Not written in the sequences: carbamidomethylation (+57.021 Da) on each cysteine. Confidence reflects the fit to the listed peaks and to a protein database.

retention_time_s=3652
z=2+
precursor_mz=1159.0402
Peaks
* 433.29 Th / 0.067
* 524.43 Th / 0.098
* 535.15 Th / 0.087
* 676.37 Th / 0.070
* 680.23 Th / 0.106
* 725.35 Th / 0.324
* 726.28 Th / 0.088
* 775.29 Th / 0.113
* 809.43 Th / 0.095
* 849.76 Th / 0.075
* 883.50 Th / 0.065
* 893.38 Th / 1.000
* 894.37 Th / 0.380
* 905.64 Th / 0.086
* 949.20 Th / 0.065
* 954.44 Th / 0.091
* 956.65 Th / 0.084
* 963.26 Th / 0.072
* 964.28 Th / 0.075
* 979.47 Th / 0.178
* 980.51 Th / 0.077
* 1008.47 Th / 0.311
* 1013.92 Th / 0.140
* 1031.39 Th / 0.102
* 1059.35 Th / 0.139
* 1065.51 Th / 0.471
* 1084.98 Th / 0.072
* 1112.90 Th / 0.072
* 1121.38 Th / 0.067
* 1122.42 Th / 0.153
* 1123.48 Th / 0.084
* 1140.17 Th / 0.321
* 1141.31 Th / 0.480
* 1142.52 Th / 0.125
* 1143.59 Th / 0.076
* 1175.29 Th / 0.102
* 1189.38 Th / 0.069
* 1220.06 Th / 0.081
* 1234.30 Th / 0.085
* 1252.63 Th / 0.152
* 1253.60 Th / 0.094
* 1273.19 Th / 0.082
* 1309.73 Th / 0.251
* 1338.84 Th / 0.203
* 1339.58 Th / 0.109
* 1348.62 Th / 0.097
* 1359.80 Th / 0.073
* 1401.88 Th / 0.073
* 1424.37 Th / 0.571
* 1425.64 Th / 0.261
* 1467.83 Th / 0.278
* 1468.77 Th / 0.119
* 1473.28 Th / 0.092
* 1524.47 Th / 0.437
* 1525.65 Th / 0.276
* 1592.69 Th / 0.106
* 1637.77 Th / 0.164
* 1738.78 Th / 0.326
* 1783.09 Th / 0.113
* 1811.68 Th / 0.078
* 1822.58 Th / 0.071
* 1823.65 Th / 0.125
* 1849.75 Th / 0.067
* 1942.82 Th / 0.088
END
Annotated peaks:
* 524.43 = y3
* 725.35 = y5
* 893.38 = y7
* 1008.47 = y8
* 1065.51 = y9
* 1467.83 = y12
* 1637.77 = y14
* 1738.78 = y15
* 680.23 = b6
* 979.47 = b9
* 1252.63 = b11
* 1309.73 = b12
* 1592.69 = b15
* 775.29 = b7-H2O
* 1122.42 = b10-NH3
* 726.28 = y5+i
* 894.37 = y7+i
* 980.51 = b9+i
* 1123.48 = b10-NH3+i
* 1253.60 = b11+i
* 1468.77 = y12+i
Putative peptide: GFQFVTLGECLGDPASNWYR (very strong)
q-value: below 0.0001
Precursor neutral mass: 2316.066 Da
Residues whose order the peaks leave open: G1-V5, L7-G8, C10-L11, P14-A15, S16-N17, W18-R20

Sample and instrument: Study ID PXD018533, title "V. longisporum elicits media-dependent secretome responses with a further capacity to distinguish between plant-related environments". The sample was prepared from Verticillium longisporum. Sample details: strain: Vl43; material: culture supernatant (exoproteome); medium: simulated xylem medium; time: 4 days in test medium after 4 days pre-culture. The digesting enzyme was trypsin. Fragmentation by CID; spectra measured on LTQ Orbitrap Velos. Fragment tolerance: 0.5 m/z.